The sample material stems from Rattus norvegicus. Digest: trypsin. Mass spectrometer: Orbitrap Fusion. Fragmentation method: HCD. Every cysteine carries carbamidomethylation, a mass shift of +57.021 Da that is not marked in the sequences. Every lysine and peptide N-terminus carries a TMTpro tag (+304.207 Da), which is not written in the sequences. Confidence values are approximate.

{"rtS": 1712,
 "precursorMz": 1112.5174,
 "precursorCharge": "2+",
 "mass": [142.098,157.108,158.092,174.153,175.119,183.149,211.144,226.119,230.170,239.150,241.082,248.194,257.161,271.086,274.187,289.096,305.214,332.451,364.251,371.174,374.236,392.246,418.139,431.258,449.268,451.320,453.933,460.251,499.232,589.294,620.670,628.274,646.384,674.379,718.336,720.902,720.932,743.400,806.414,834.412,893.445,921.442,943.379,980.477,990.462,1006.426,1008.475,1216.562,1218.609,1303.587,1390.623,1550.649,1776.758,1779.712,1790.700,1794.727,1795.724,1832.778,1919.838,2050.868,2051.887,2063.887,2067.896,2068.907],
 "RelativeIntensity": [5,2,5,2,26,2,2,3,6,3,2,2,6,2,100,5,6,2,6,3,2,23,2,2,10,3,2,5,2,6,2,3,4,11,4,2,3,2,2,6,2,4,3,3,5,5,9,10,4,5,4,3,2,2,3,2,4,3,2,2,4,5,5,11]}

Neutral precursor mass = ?
Evaluating 2 × (m/z − 1.00728) gives 2223.020 Da.

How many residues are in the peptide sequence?
17 residues.

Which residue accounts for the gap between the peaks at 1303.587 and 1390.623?
Between the peaks lies a gap of 87.036, matching serine (S), for which the residue mass is 87.032.

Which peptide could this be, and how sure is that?
SGPQCSSPICQEEADVR (very high)

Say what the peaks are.
  157.108 y1-H2O
  158.092 y1-NH3
  175.119 y1
  183.149 int(PI-CO)
  211.144 int(PI)
  226.119 int(PQ)
  257.161 y2-NH3
  274.187 y2
  289.096 int(QC)
  305.214 cleaved tag
  364.251 a1
  371.174 int(PIC)
  392.246 b1
  418.139 int(CQE)
  431.258 b2-H2O
  449.268 b2
  460.251 y4
  499.232 int(PICQ)
  589.294 y5
  628.274 int(PICQE)
  646.384 a4
  674.379 b4
  718.336 y6
  806.414 a5
  834.412 b5
  893.445 a6
  921.442 b6
  980.477 a7
  990.462 b7-H2O
  1006.426 y8
  1008.475 b7
  1216.562 y10
  1218.609 b9
  1303.587 y11
  1390.623 y12
  1550.649 y13
  1832.778 y16

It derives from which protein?
Palmdelphin (Palmd, Q4KM62), residues 380 to 396.

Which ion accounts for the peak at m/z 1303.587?
m/z: 1303.587 | Ion: y11 | Description: the last 11 residues (SPICQEEADVR), charge 1+